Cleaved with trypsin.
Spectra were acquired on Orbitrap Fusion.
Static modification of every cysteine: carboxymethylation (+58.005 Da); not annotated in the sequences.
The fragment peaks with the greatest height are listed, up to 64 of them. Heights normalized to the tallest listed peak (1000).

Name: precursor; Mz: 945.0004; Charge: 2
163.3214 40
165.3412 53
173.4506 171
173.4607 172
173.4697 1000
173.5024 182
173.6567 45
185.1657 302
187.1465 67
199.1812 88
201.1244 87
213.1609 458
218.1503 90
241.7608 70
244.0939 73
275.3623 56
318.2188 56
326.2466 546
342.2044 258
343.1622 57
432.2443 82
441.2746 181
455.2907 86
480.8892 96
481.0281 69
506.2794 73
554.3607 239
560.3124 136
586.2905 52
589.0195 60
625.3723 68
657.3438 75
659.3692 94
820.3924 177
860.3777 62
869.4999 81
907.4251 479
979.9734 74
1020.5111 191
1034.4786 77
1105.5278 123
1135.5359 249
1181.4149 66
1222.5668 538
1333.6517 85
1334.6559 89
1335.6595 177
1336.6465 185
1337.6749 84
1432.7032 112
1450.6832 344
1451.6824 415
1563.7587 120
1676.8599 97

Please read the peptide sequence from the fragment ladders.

At charge 2+, a precursor m/z of 945.0004 gives a neutral mass of 1887.986 Da.

From a start of water plus a proton (19.018), the y ions read from the C-terminal end:
y2 218.1503: +199.1325 = a gap that could be A + K
y4 432.2443: +214.0940 = a gap that could be D + V
y5 560.3124: +128.0681 = Q
y6 659.3692: +99.0568 = V
y7 820.3924: +161.0232 = C(+58.01)
y8 907.4251: +87.0327 = S
y9 1020.5111: +113.0860 = L/I
y10 1135.5359: +115.0248 = D
y11 1222.5668: +87.0309 = S
y12 1335.6595: +113.0927 = L/I
y13 1450.6832: +115.0237 = D
y14 1563.7587: +113.0755 = L/I
y15 1676.8599: +113.1012 = L/I
Last y ion to MH+: 212.13 = a gap that could be L/I + V

Stepping through the b ions from the N-terminus, beginning from a proton (1.007):
b2 213.1609: +212.1536 = a gap that could be L/I + V
b3 326.2466: +113.0857 = L/I
b5 554.3607: +228.1141 = a gap that could be D + L/I, or E + V
b? 869.4999: +315.1392 = a gap that could be E + W

The steps fix {212.1536}LLDLSDLSCVQ{214.0940}{199.1325}, where a mass stands for residues that they leave open. I and L are not distinguished.

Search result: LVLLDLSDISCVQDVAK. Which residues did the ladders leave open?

Gap 212.1536 -> LV (212.152)
Gap 214.0940 -> DV (214.095)
Gap 199.1325 -> AK (199.132)
Calculated mass 1887.986 Da; observed 1887.986 Da.

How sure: near certain, 99%
Fragment annotation:
218.1503 y2
432.2443 y4
560.3124 y5
659.3692 y6
820.3924 y7
907.4251 y8
1020.5111 y9
1135.5359 y10
1222.5668 y11
1335.6595 y12
1450.6832 y13
1563.7587 y14
1676.8599 y15
213.1609 b2
326.2466 b3
554.3607 b5
869.4999 b8
201.1244 y2-NH3
185.1657 a2
244.0939 internal QD
342.2044 internal LLD
343.1622 internal VQD
441.2746 internal VLLD
455.2907 internal LLDL
1451.6824 y13 isotope